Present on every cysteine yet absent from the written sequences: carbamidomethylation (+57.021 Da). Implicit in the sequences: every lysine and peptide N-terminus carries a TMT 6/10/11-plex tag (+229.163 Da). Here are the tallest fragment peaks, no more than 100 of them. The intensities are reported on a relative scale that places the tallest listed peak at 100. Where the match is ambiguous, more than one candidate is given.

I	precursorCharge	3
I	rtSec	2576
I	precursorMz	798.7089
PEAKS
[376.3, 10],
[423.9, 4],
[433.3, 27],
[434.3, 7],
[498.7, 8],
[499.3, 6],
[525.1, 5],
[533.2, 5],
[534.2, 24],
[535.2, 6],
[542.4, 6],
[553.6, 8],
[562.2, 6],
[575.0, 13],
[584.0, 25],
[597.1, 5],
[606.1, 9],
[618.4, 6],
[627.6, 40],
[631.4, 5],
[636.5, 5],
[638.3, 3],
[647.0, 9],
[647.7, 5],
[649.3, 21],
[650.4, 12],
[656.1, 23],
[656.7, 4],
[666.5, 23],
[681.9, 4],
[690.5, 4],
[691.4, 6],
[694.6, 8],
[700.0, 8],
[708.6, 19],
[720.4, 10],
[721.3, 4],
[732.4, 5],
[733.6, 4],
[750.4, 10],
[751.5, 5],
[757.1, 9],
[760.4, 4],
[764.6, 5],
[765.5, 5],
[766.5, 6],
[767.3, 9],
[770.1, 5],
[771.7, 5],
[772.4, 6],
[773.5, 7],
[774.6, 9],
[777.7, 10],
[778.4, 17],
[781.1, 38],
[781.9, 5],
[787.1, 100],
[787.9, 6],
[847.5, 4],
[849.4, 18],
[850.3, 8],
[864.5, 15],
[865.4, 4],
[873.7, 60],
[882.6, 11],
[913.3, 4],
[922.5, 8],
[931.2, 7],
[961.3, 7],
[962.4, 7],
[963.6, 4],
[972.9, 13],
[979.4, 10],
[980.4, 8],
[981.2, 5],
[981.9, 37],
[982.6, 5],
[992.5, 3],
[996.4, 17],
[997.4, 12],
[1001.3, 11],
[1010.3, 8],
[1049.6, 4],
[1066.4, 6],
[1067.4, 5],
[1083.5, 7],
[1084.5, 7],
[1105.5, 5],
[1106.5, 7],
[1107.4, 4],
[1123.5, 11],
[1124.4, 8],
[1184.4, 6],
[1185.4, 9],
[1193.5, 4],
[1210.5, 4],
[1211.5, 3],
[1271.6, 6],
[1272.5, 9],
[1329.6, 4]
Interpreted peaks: 376.3: y1, 433.3: y2, 649.3: y4, 750.4: y5, 979.4: y7, 1123.5: y9, 562.2: y9 2+, 1210.5: y10, 606.1: y10 2+, 773.5: y13 2+, 720.4: b5, 849.4: b6, 996.4: b7, 1083.5: b8, 1184.4: b9, 1271.6: b10, 708.6: b12 2+, 873.7: b15 2+, 981.9: b17 2+, 631.4: y4-H2O, 732.4: y5-H2O, 584.0: b9-H2O 2+, 627.6: b10-H2O 2+, 534.2: y3 or y8 2+, 656.1: b11-H2O 2+ or y11 2+, 864.5: y6 or b15-H2O 2+, 434.3: y2 13C, 721.3: b5 13C, 751.5: y5 13C, 850.3: b6 13C, 980.4: y7 13C, 997.4: b7 13C, 1124.4: y9 13C, 1211.5: y10 13C
Best match: SCSGVEFSTSGSS[+27.9949]NTDTGK [good]
PTMs: formylation on S13 | Elemental formula: C91[13C]8H158N24[15N]2O40S | Share of listed intensity explained: 46% | Protein: Non-selective voltage-gated ion channel VDAC2 (VDAC2, P45880) | Position in protein: 46-64 | Protein's organism: Homo sapiens | Order not fixed by the main ion series: S1-V5, G11-S12, S13-N14, D16-T17

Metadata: This one is from Homo sapiens. Protease for the digest: trypsin. Fragmentation: CID; instrument: Orbitrap Fusion Lumos. MS2 resolution: low (0.5 m/z tolerance).